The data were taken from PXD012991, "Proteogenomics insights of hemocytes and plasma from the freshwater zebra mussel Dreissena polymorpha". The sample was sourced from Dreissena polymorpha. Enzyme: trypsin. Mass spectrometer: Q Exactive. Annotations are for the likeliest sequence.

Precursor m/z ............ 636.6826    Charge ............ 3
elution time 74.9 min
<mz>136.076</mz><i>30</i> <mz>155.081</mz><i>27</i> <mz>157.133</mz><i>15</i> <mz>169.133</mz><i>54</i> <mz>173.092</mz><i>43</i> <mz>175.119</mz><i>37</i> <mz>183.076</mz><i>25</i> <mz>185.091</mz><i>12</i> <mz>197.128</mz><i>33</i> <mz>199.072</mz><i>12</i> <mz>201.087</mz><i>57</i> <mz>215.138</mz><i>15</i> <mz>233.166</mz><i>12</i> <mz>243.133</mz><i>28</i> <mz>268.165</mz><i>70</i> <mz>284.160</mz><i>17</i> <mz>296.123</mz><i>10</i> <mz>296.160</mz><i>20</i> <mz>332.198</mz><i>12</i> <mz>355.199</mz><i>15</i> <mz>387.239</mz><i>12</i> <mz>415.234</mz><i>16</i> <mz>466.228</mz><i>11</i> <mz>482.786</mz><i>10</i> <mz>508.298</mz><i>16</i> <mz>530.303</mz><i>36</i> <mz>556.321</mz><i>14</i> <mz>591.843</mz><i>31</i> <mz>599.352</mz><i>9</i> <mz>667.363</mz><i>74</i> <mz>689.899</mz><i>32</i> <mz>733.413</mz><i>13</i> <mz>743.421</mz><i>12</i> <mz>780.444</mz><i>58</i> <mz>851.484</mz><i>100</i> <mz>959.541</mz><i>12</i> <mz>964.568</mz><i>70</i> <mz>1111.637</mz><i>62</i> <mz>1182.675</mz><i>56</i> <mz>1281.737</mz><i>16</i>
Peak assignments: [(175.119, "y1"), (530.303, "y4"), (667.363, "y5"), (780.444, "y6"), (851.484, "y7"), (964.568, "y8"), (482.786, "y8 2+"), (1111.637, "y9"), (556.321, "y9 2+"), (1182.675, "y10"), (591.843, "y10 2+"), (1281.737, "y11"), (689.899, "y12 2+"), (733.413, "y13 2+"), (201.087, "b2"), (183.076, "b2-H2O"), (296.160, "b3-H2O"), (173.092, "a2"), (169.133, "internal PV-CO"), (185.091, "internal SP"), (197.128, "internal PV"), (215.138, "internal IE-CO"), (243.133, "internal IE"), (268.165, "internal PVA"), (284.160, "internal SPV"), (332.198, "internal AFL"), (355.199, "internal SPVA"), (415.234, "internal PVAF"), (599.352, "internal PVAFLA")]
Leading candidate: EAIESPVAFLALHNQIR
ID confidence: 0.99
Mods: none
Precursor mass error: -0.3 ppm
Cleavages seen: 12 of 16
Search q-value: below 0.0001
Protein match: Upf1 domain-containing protein (DPMN_112561, A0A9D4KFW3)
Location: 531-547
Species: Dreissena polymorpha
Neutral mass: 1907.026 Da
Stretches of unproven order: E1-A2, I3-E4, N14-I16